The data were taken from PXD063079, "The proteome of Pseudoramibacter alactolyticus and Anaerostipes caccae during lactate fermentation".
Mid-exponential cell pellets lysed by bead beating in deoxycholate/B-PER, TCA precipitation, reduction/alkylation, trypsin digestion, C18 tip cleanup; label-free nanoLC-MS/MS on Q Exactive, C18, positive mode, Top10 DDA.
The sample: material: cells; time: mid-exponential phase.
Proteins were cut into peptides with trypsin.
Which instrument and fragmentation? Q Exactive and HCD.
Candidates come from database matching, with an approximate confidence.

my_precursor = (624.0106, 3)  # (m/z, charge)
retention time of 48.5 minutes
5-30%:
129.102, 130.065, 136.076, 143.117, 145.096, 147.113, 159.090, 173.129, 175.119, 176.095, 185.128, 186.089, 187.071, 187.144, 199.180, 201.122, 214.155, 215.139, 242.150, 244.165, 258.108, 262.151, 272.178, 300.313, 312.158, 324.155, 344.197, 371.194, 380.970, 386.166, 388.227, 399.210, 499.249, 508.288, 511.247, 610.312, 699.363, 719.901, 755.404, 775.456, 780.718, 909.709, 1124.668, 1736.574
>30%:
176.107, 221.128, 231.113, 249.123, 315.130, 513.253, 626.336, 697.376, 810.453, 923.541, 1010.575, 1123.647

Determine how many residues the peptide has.
17 amino acid residues.

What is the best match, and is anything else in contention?
FTLAGEQLSLIALNHSR
Confidence in the match: confident

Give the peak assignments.
- 173.129: internal-LS-CO
- 175.119: y1
- 185.128: internal-LA
- 187.071: internal-GE
- 187.144: internal-TL-CO
- 201.122: internal-LS
- 214.155: internal-QL-CO
- 215.139: internal-TL
- 221.128: a2
- 231.113: b2-H2O
- 242.150: internal-QL
- 249.123: b2
- 258.108: internal-EQ
- 262.151: y2
- 315.130: internal-GEQ
- 344.197: b3-H2O
- 371.194: internal-EQL
- 386.166: internal-AGEQ
- 399.210: y3
- 513.253: y4
- 626.336: y5
- 697.376: y6
- 810.453: y7
- 923.541: y8
- 1010.575: y9

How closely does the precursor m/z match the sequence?
Theory gives m/z 624.0109; the error is then -0.5 ppm.

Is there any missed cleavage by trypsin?
No site was missed.